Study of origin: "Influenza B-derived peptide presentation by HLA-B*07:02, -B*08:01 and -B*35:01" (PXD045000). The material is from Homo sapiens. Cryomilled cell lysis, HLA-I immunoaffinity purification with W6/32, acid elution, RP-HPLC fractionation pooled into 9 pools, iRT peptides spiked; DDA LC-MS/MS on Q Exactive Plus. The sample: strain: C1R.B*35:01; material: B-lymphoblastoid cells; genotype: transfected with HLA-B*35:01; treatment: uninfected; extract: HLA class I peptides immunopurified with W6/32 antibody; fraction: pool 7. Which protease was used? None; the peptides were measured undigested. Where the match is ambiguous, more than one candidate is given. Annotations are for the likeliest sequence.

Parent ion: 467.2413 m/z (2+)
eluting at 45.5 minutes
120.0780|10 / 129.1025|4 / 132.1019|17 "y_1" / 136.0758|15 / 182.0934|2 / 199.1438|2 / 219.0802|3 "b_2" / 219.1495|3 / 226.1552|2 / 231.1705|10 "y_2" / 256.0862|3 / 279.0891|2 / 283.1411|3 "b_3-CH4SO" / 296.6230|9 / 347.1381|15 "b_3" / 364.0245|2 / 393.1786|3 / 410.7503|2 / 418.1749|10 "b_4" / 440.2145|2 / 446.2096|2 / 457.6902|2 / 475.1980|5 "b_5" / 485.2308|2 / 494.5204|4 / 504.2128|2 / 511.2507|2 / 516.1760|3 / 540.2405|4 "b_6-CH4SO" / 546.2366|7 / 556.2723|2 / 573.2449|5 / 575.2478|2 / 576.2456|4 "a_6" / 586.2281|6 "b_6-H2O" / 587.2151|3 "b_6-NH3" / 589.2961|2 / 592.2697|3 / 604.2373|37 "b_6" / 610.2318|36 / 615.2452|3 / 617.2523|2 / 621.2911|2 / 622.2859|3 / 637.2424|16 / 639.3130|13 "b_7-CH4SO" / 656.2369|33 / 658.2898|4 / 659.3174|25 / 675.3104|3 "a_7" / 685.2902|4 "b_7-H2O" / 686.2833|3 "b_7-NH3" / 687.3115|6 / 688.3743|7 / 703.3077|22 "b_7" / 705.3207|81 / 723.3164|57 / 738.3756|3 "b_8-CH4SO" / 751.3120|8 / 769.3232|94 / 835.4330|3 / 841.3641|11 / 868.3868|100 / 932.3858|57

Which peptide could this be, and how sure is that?
M[+15.9949]AQAGEVVL
Estimated probability: 99%
Runners-up: none

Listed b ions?
b2, b3, b4, b5, b6 and b7.

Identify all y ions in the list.
y1 and y2.

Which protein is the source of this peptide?
Copper-transporting ATPase 1 (ATP7A, Q04656), residues 165 to 173.

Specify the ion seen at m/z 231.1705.
At m/z 231.1705: y_2, corresponding to the last 2 residues (VL), charge 1+.